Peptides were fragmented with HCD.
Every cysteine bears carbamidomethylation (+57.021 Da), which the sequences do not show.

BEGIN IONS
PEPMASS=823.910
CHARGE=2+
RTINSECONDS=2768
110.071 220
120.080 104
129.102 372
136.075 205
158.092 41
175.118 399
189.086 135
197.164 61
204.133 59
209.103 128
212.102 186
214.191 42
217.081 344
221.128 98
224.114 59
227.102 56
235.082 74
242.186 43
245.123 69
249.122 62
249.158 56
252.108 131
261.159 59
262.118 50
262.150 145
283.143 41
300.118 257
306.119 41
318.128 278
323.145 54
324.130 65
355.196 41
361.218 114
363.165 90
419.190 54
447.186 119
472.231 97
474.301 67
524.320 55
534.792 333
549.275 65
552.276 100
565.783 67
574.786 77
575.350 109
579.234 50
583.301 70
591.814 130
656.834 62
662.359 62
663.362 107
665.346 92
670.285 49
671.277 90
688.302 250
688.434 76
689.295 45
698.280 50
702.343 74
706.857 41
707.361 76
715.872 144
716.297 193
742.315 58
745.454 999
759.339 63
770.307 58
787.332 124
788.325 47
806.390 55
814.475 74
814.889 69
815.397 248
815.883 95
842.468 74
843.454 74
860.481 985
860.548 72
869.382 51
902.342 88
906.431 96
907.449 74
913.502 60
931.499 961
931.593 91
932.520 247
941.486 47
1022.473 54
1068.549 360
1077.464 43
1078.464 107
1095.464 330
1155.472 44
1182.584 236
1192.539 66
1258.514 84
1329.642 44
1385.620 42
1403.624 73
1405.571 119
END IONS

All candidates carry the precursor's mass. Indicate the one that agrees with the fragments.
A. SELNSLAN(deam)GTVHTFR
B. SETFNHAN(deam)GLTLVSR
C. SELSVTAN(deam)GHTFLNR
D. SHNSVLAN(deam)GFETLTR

It's B: SETFNHAN(deam)GLTLVSR.

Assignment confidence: 99%
Assigned peaks: {"110.071": "imm. H", "120.080": "imm. F", "158.092": "y1-NH3", "175.118": "y1", "189.086": "a2", "209.103": "int(HA)", "217.081": "b2", "221.128": "int(TF-CO)", "224.114": "int(NH-CO)", "245.123": "y2-NH3", "249.122": "int(TF)", "252.108": "int(NH)", "262.118": "int(FN)", "262.150": "y2", "300.118": "b3-H2O", "318.128": "b3", "323.145": "int(NHA)", "324.130": "int(HAN(deam))", "361.218": "y3", "363.165": "int(TFN)", "447.186": "b4-H2O", "474.301": "y4", "534.792": "y10 2+", "575.350": "y5", "579.234": "b5", "583.301": "y11-NH3 2+", "591.814": "y11 2+", "656.834": "y12-NH3 2+", "665.346": "y12 2+", "688.302": "a6", "688.434": "y6", "707.361": "y13-NH3 2+", "715.872": "y13 2+", "716.297": "b6", "745.454": "y7", "759.339": "a7", "770.307": "b7-NH3", "787.332": "b7", "815.397": "prec-NH3 2+", "842.468": "y8-H2O", "843.454": "y8-NH3", "860.481": "y8", "913.502": "y9-H2O"}